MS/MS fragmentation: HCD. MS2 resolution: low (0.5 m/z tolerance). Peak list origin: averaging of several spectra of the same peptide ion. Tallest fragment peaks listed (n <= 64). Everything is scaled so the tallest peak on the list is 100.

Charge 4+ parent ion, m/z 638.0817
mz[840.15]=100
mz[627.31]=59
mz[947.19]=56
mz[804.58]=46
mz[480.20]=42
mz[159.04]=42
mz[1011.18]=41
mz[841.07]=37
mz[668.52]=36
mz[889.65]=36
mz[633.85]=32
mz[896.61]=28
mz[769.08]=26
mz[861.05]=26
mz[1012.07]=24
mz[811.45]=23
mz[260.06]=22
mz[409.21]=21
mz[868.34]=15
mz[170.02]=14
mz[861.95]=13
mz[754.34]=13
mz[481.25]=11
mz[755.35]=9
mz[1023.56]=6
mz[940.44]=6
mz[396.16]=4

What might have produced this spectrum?
QLTWQDVAAYRPPPDALFAHPR - secure

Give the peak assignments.
409.21 y3, 480.20 y4, 627.31 y5, 811.45 y7, 1023.56 y9, 769.08 y13++, 804.58 y14++, 840.15 y15++, 889.65 y16++, 947.19 y17++, 1011.18 y18++, 754.34 b6-H2O, 861.05 b15-H2O++, 896.61 b16-H2O++, 633.85 p-H2O++++, 159.04 imm(W), 481.25 y4 M+1

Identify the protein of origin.
Ribonuclease III domain-containing protein RNC1, chloroplastic (RNC1, A6YSL1), residues 314 to 335.

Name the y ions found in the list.
y3, y4, y5, y7, y9, y13, y14, y15, y16, y17 and y18.